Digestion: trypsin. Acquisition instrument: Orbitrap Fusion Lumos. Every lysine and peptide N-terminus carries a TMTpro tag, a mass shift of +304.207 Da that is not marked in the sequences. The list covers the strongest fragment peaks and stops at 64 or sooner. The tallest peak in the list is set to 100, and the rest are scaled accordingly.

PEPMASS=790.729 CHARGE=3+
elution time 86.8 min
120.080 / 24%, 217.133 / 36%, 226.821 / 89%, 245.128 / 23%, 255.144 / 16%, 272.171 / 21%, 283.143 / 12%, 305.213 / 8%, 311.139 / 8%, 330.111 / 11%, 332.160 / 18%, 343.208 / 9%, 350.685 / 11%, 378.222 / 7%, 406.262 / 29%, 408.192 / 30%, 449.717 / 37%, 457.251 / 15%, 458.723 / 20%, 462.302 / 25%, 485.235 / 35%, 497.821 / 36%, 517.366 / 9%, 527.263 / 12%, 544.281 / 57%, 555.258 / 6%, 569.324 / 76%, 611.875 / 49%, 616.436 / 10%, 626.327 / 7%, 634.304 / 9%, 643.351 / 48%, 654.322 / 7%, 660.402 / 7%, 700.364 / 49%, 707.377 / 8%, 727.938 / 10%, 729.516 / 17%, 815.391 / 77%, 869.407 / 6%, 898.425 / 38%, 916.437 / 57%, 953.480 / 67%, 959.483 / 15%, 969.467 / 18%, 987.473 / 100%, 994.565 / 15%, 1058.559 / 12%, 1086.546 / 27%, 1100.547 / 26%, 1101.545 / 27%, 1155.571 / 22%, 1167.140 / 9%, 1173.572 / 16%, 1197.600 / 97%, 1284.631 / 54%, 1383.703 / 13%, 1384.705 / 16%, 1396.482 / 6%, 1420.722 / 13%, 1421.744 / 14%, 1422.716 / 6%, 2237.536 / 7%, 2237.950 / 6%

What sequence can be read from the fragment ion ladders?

The neutral mass of the precursor (m/z 790.729, 3+) is 2369.165 Da.

We read the y series from the C-terminus, starting from water plus a proton (19.018):
y2 272.171: +253.153 = a gap that could be P + R
y3 343.208: +71.037 = A
y4 457.251: +114.043 = N
y5 544.281: +87.030 = S
y6 643.351: +99.070 = V
y8 953.480: +310.129 = a gap that could be F + Y
y9 1100.547: +147.067 = F
y10 1197.600: +97.053 = P
y11 1284.631: +87.031 = S
y12 1383.703: +99.072 = V
From: last y ion; to: whole peptide (MH+); difference: 986.47 = a gap that this step does not resolve

The b ladder begins at 1.007 (a proton) and is read from the N-terminus:
b1 406.262: +405.255 = T with the terminal +304.21
b2 569.324: +163.062 = Y
b3 700.364: +131.040 = M
b4 815.391: +115.027 = D
b5 916.437: +101.046 = T
b6 987.473: +71.036 = A
b7 1086.546: +99.073 = V
b8 1173.572: +87.026 = S

These steps get as far as TYMDTAVSPF[gap 310.129]VSNA[gap 253.153], leaving the gaps open.

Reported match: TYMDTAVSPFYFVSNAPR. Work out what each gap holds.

- YF: calculated 310.132, observed 310.129
- PR: calculated 253.154, observed 253.153
Total: 2369.169 Da calculated, 2369.165 Da from the precursor.

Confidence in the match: 0.99
Peak assignments: 272.171 -> y2, 343.208 -> y3, 457.251 -> y4, 544.281 -> y5, 643.351 -> y6, 953.480 -> y8, 1100.547 -> y9, 1197.600 -> y10, 1284.631 -> y11, 1383.703 -> y12, 406.262 -> b1, 569.324 -> b2, 700.364 -> b3, 815.391 -> b4, 916.437 -> b5, 987.473 -> b6, 1086.546 -> b7, 1173.572 -> b8, 255.144 -> y2-17, 626.327 -> y6-17, 634.304 -> y11-17^2, 898.425 -> b5-18, 969.467 -> b6-18, 1155.571 -> b8-18, 959.483 -> a6, 217.133 -> internal PF-28, 245.128 -> internal PF, 283.143 -> internal FY-28, 311.139 -> internal FY, 332.160 -> internal SPF, 408.192 -> internal PFY, 555.258 -> internal PFYF, 654.322 -> internal PFYFV, 120.080 -> immonium F, 305.213 -> cleaved tag, 1101.545 -> y9 M+1, 1384.705 -> y12 M+1